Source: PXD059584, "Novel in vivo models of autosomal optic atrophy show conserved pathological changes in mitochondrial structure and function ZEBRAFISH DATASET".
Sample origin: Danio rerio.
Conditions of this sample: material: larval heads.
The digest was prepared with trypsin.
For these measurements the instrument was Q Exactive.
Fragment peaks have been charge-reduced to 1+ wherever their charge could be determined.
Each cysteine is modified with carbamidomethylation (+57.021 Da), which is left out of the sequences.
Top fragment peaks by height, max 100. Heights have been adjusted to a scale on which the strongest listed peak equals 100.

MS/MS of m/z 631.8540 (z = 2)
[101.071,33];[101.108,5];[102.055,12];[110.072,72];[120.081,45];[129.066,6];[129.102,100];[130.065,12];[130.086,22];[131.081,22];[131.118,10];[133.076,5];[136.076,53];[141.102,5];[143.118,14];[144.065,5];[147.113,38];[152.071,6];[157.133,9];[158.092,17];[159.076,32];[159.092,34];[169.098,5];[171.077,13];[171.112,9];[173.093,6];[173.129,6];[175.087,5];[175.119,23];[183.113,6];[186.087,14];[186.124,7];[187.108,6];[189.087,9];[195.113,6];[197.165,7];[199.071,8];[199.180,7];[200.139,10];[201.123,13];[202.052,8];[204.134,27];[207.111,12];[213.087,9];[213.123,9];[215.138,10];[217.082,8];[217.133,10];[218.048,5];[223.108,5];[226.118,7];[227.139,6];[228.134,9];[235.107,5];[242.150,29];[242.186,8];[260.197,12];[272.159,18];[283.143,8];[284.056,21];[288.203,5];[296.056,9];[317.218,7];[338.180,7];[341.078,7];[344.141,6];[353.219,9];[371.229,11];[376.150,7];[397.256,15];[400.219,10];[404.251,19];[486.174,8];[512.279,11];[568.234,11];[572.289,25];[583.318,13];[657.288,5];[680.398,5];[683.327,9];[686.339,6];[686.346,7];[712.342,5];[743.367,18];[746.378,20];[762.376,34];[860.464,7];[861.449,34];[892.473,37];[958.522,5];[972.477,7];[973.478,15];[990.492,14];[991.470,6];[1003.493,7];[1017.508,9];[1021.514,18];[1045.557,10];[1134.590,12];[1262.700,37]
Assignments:
- a1, 101.108
- immonium E, 102.055
- y1-H2O, 129.102
- y1-NH3, 130.086
- immonium Y, 136.076
- y1, 147.113
- y2-H2O, 186.124
- y2-NH3, 187.108
- y2, 204.134
- b2, 242.186
- y3, 317.218
- b3-H2O, 353.219
- b3, 371.229
- PDY internal, 376.150
- y4, 404.251
- y6, 680.398
- b6, 746.378
- y8, 892.473
- y9, 1021.514
- precursor, 1262.700
Best candidate: KLEPDYISLGK
Confidence: 99%
Next best: n/a
Modified residues: none; Share of listed intensity explained: 31%; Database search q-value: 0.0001; Organism: Danio rerio; Neutral mass: 1261.693 Da